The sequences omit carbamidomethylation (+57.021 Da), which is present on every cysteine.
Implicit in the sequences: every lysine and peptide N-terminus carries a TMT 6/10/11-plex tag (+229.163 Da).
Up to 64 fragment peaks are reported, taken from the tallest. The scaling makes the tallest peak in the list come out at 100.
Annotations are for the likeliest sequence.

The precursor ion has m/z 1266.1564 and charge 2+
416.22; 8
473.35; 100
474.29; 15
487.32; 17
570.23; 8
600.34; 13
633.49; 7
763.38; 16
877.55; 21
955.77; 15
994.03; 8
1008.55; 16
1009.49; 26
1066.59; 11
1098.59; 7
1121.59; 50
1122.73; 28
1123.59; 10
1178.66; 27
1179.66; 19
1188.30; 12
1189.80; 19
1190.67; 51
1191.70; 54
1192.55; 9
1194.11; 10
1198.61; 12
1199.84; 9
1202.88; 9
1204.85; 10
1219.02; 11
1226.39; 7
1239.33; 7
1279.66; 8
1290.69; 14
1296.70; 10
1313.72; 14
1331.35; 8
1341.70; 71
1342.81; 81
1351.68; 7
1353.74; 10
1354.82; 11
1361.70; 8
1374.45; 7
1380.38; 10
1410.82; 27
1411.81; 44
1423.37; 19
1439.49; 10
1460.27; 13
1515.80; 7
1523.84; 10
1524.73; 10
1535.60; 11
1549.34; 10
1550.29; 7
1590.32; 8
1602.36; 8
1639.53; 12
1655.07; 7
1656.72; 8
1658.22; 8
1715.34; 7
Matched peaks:
ion	m/z
y2 +PK	473.35
y8	1190.67
y9 +Y	1353.74
y10 +G	1410.82
y11 +I	1523.84
y12 +M	1655.07
b2 +AD	416.22
b3 +A	487.32
b4 +I	600.34
b5 +Y	763.38
b6 +N	877.55
b7 +M	1008.55
b8 +I	1121.59
b9 +G	1178.66
b10 +Y	1341.70
y3-H2O	570.23
a10	1313.72
y2 isotope	474.29
b8 isotope	1122.73
b9 isotope	1179.66
Peptide: ADAIYNMIGYPNFIMDPK
How sure: 99%
Runners-up: -
Formula: C111[13C]8H181N23[15N]2O31S2; Theoretical neutral mass: 2530.3006 Da; Error: -0.9 ppm; Share of listed intensity explained: 47%; Residues whose order the peaks leave open: A1-D2, P11-D16, P17-K18

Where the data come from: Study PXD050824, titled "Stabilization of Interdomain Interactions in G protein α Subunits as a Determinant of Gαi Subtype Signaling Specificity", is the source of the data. Origin (species): Homo sapiens. On-bead tryptic digestion of proximity-labeled proteins, TMT 11-plex labeling, high-pH reversed-phase fractionation into eight fractions; nanoLC C18 50 cm, Orbitrap Fusion with multinotch SPS-MS3 quantitation. enzyme=trypsin. Tandem mass spectra were obtained on Orbitrap Fusion by means of CID fragmentation. Fragment m/z values are accurate only to about 0.5.